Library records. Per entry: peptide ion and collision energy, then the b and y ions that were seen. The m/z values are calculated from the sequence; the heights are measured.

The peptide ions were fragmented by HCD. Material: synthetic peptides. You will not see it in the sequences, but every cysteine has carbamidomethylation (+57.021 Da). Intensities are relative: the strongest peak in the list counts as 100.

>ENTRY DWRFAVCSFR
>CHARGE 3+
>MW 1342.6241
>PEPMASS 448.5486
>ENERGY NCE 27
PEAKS
pk 175.119 8 "y1"
pk 285.129 17 "y4^2"
pk 302.114 2 "b2"
pk 303.145 2 "b4^2"
pk 322.187 9 "y2"
pk 334.663 4 "y5^2"
pk 338.664 12 "b5^2"
pk 388.198 2 "b6^2"
pk 409.219 46 "y3"
pk 458.215 7 "b3"
pk 521.766 24 "y8^2"
pk 569.250 100 "y4"
pk 605.283 9 "b4"
pk 614.806 4 "y9^2"
pk 668.318 17 "y5"
pk 676.320 55 "b5"
pk 739.356 2 "y6"
pk 775.389 17 "b6"

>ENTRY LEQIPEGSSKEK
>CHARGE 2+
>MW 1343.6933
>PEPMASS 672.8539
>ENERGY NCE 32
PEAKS
pk 243.134 15 "b2"
pk 371.193 55 "b3"
pk 404.250 1 "y3"
pk 431.219 7 "y8^2"
pk 484.277 5 "b4"
pk 491.282 2 "y4"
pk 616.312 1 "y11^2"
pk 635.336 7 "y6"
pk 764.378 3 "y7"
pk 861.431 100 "y8"
pk 974.515 10 "y9"
pk 1102.574 3 "y10"

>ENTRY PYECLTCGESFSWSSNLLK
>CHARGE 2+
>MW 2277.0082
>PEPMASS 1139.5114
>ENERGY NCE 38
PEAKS
pk 147.113 20 "y1"
pk 260.197 33 "y2"
pk 261.123 100 "b2"
pk 373.281 9 "y3"
pk 390.166 83 "b3"
pk 487.324 7 "y4"
pk 550.197 59 "b4"
pk 574.356 20 "y5"
pk 661.388 36 "y6"
pk 663.281 17 "b5"
pk 764.328 8 "b6"
pk 847.467 22 "y7"
pk 934.499 20 "y8"
pk 1081.568 6 "y9"
pk 1168.600 20 "y10"
pk 1354.664 16 "y12"
pk 1514.694 9 "y13"
pk 1615.742 6 "y14"

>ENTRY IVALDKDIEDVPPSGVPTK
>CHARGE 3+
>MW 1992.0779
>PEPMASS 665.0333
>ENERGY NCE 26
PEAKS
pk 147.113 1 "y1"
pk 213.160 13 "b2"
pk 284.197 4 "b3"
pk 343.198 4 "y7^2"
pk 345.213 7 "y3"
pk 391.724 100 "y8^2"
pk 556.795 9 "b10^2"
pk 606.330 2 "b11^2"
pk 685.388 21 "y7"
pk 755.430 2 "b7"
pk 782.441 54 "y8"
pk 798.909 2 "y15^2"
pk 855.451 2 "y16^2"
pk 868.514 3 "b8"
pk 881.509 2 "y9"
pk 890.970 22 "y17^2"
pk 940.504 3 "y18^2"
pk 996.536 3 "y10"
pk 997.556 4 "b9"
pk 1112.583 23 "b10"
pk 1211.652 18 "b11"

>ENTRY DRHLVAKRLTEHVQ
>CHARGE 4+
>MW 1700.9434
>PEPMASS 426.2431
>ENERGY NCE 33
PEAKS
pk 147.076 16 "y1"
pk 205.101 9 "b3^2"
pk 246.145 5 "y2"
pk 261.643 7 "b4^2"
pk 272.135 14 "b2"
pk 311.177 5 "b5^2"
pk 409.194 41 "b3"
pk 440.590 7 "b11^3"
pk 477.612 80 "y12^3"
pk 486.276 100 "b12^3"
pk 519.299 5 "b13^3"
pk 522.278 14 "b4"
pk 541.309 7 "y9^2"
pk 590.844 2 "y10^2"
pk 647.385 2 "y11^2"
pk 660.381 30 "b11^2"
pk 728.910 16 "b12^2"

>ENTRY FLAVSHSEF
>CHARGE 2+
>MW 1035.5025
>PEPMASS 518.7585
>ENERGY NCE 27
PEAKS
pk 166.086 39 "y1"
pk 261.160 17 "b2"
pk 332.197 5 "b3"
pk 518.297 100 "b5"
pk 606.252 9 "y5"
pk 705.320 7 "y6"
pk 776.357 45 "y7"
pk 871.431 7 "b8"
pk 889.441 6 "y8"

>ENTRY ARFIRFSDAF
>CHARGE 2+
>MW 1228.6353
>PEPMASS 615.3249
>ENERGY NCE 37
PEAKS
pk 166.086 32 "y1"
pk 228.146 9 "b2"
pk 237.123 10 "y2"
pk 322.703 14 "b5^2"
pk 375.214 4 "b3"
pk 396.237 2 "b6^2"
pk 439.753 5 "b7^2"
pk 488.298 10 "b4"
pk 497.267 100 "b8^2"
pk 532.785 9 "b9^2"
pk 579.806 2 "y9^2"
pk 742.352 4 "y6"
pk 855.436 11 "y7"
pk 1002.504 21 "y8"

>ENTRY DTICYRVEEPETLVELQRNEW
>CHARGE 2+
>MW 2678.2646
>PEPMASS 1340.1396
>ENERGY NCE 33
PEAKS
pk 845.426 40 "y6"
pk 1037.472 40 "b8"
pk 1166.515 60 "b9"
pk 1238.095 40 "b20^2"
pk 1282.626 100 "y20^2"

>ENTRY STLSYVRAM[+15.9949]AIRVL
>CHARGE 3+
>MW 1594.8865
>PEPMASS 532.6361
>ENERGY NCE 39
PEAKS
pk 132.102 9 "y1"
pk 189.087 57 "b2"
pk 231.170 9 "y2"
pk 302.171 3 "b3"
pk 387.271 9 "y3"
pk 473.287 6 "y8^2"
pk 500.355 6 "y4"
pk 522.821 23 "y9^2"
pk 571.393 17 "y5"
pk 604.353 29 "y10^2"
pk 647.869 100 "y11^2"
pk 704.411 34 "y12^2"
pk 789.465 6 "y7"

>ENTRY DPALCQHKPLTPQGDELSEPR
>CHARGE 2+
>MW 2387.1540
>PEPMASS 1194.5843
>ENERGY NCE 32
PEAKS
pk 175.119 3 "y1"
pk 213.087 1 "b2"
pk 272.172 26 "y2"
pk 284.124 8 "b3"
pk 397.208 7 "b4"
pk 557.239 6 "b5"
pk 601.330 4 "y5"
pk 685.297 5 "b6"
pk 730.373 13 "y6"
pk 822.356 15 "b7"
pk 852.439 2 "y15^2"
pk 902.421 2 "y8"
pk 950.451 32 "b8"
pk 996.484 7 "y17^2"
pk 1053.026 3 "y18^2"
pk 1088.544 7 "y19^2"
pk 1127.533 24 "y10"
pk 1137.071 86 "y20^2"
pk 1228.580 10 "y11"
pk 1261.636 5 "b11"
pk 1341.664 3 "y12"
pk 1438.717 100 "y13"
pk 1543.769 3 "b14"
pk 1566.812 15 "y14"
pk 1658.796 2 "b15"
pk 1703.871 2 "y15"

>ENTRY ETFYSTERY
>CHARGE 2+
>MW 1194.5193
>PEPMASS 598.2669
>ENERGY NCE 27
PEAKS
pk 182.081 2 "y1"
pk 231.098 11 "b2"
pk 338.182 5 "y2"
pk 378.166 5 "b3"
pk 409.688 3 "y6^2"
pk 467.225 7 "y3"
pk 483.222 2 "y7^2"
pk 568.273 23 "y4"
pk 655.305 100 "y5"
pk 818.368 63 "y6"
pk 965.436 38 "y7"
pk 1066.484 3 "y8"